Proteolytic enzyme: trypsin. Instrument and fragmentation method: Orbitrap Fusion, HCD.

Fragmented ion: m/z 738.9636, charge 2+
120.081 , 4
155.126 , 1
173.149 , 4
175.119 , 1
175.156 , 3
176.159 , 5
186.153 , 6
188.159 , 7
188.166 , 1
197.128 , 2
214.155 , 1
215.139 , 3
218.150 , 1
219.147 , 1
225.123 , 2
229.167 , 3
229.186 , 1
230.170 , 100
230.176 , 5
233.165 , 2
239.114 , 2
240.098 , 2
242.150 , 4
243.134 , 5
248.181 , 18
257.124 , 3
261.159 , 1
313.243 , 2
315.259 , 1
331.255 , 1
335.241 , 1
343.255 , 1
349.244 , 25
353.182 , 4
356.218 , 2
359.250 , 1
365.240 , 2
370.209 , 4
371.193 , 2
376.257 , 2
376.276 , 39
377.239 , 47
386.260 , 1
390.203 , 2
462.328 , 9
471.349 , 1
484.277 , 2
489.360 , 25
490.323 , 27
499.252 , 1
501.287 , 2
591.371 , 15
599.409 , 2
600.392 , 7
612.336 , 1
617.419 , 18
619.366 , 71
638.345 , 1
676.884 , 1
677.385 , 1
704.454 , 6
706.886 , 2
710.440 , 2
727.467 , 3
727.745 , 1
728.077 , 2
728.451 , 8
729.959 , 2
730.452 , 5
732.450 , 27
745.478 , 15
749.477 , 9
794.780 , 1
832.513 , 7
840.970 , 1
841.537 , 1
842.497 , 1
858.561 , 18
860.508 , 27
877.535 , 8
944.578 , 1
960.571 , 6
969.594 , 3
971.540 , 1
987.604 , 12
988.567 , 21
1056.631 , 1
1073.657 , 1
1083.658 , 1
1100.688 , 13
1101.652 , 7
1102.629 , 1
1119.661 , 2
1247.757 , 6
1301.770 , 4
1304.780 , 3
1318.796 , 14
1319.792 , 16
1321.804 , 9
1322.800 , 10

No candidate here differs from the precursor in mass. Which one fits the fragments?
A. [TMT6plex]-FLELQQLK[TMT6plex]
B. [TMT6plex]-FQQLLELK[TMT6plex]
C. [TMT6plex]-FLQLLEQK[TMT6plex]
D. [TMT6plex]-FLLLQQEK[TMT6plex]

Best fit: A

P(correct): 99%
Assignments: 120.08 imm. F; 214.16 int. LQ-CO; 215.14 int. LE-CO; 225.12 int. LE-H2O; 230.17 cleaved tag; 242.15 int. LQ; 243.13 int. LE; 257.12 int. QQ; 349.24 a1; 353.18 int. ELQ-H2O; 356.22 int. LEL; 359.25 y1-NH3; 370.21 int. LQQ; 371.19 int. ELQ; 376.28 y1; 377.24 b1; 462.33 a2; 471.35 y2-H2O; 484.28 int. LELQ; 489.36 y2; 490.32 b2; 499.25 int. ELQQ; 591.37 a3; 599.41 y3-H2O; 600.39 y3-NH3; 617.42 y3; 619.37 b3; 704.45 a4; 727.47 y4-H2O; 728.45 y4-NH3; 729.96 prec-H2O^2; 730.45 prec-NH3^2; 732.45 b4; 745.48 y4; 832.51 a5; 841.54 y5-NH3; 842.50 b5-H2O; 858.56 y5; 860.51 b5; 960.57 a6; 969.59 y6-H2O; 971.54 b6-NH3; 987.60 y6; 988.57 b6; 1073.66 a7; 1100.69 y7; 1101.65 b7